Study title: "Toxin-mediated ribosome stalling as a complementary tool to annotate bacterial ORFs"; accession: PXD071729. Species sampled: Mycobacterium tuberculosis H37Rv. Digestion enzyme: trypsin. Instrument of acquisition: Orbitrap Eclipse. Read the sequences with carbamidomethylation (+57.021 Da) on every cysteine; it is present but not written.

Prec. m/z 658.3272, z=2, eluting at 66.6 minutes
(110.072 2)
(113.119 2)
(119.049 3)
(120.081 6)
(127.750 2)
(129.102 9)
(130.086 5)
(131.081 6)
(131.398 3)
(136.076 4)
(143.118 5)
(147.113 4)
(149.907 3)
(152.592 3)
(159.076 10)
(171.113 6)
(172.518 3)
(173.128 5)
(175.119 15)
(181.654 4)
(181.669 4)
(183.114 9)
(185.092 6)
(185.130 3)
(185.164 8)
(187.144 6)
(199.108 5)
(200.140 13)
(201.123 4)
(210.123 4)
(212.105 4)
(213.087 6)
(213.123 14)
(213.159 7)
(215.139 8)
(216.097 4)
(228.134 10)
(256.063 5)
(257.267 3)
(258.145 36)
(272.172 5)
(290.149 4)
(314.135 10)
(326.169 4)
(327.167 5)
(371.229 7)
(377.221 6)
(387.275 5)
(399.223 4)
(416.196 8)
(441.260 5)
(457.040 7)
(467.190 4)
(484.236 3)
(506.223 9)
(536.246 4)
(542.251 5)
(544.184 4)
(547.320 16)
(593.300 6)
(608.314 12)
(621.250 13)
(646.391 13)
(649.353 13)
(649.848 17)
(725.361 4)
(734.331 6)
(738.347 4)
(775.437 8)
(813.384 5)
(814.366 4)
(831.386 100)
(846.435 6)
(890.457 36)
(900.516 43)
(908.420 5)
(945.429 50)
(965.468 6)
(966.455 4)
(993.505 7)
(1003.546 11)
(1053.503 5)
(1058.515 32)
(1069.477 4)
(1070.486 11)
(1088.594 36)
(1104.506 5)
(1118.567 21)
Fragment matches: y1 +R = 175.119 | y2 +D = 290.149 | y4 +ES = 506.223 | y5 +D = 621.250 | y6 +L = 734.331 | y7 +P = 831.386 | y7++ = 416.196 | y8 +N = 945.429 | y9 +L = 1058.515 | b2 +SA = 159.076 | b3 +V = 258.145 | b4 +L = 371.229 | y7-NH3 = 814.366 | a2 = 131.081 | PLD internal = 326.169 | PLDES internal = 542.251
Candidates, best first:
- SAVLNPLDESDR (firm, 99%)
Modified residues: none
Mass error: -1.3 ppm
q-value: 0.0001
Source protein: Probable CoA-transferase Rv1866 (Rv1866, P95149)
Organism: Mycobacterium tuberculosis
Order taken from the database: S1-A2, E9-S10